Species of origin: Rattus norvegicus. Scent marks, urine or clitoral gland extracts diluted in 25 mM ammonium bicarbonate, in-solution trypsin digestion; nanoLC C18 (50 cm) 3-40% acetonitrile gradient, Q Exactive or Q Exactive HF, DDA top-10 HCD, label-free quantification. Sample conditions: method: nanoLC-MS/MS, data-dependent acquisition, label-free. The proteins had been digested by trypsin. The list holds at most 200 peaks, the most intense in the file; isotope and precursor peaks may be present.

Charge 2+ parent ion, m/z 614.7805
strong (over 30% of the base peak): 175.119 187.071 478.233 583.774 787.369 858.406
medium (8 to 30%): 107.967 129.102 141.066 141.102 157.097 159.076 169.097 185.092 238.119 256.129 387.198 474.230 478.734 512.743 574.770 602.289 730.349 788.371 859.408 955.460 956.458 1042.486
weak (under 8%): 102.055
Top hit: GESPAGQQSPDR
ID confidence: 99%
Runners-up: none found
Modified residues: none
Chemical formula: C48H77N17O21
Bonds covered: 9 of 11
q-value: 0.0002
Observed mass: 1227.546 Da
Matched peaks: E immonium 102.06, internal PA-CO 141.10, internal SP-CO 157.10, a2+ 159.08, internal PA 169.10, y1+ 175.12, internal SP 185.09, b2+ 187.07, internal SPA-H2O 238.12, internal SPA 256.13, y3+ 387.20, y4+ 474.23, y9++ 478.23, y9++ M+1 478.73, y10-H2O++ 512.74, y5+ 602.29, y6+ 730.35, y7+ 787.37, y7+ M+1 788.37, y8+ 858.41, y8+ M+1 859.41, y9+ 955.46, y9+ M+1 956.46, y10+ 1042.49